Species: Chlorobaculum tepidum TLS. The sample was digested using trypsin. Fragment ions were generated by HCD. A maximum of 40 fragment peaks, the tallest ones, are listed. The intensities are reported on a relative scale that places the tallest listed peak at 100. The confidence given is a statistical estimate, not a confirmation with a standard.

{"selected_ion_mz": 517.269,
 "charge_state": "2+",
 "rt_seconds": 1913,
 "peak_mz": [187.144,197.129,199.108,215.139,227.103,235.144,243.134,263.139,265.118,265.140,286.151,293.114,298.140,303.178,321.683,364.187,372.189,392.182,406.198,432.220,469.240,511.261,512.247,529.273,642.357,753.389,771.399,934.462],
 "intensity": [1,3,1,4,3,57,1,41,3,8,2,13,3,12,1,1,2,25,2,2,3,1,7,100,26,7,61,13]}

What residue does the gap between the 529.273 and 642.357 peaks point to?
That is a gap of 113.084, so it matches leucine or isoleucine (L/I) (residue mass 113.084).

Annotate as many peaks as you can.
mz,ion
303.178,y3
432.220,y4
529.273,y5
265.140,y5++
642.357,y6
321.683,y6++
771.399,y7
934.462,y8
263.139,b2
392.182,b3
286.151,y3-NH3
511.261,y5-H2O
512.247,y5-NH3
753.389,y7-H2O
235.144,a2
364.187,a3
199.108,int(PE-CO)
215.139,int(EI-CO)
227.103,int(PE)
243.134,int(EI)
265.118,int(YE-CO)
293.114,int(YE)
298.140,int(PEA)
406.198,int(YEI)

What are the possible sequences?
VYEIPEAGR
Confidence in the match: 99%

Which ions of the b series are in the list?
b2 and b3.

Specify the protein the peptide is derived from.
DNA gyrase subunit A (gyrA, Q8KG27), residues 568 to 576.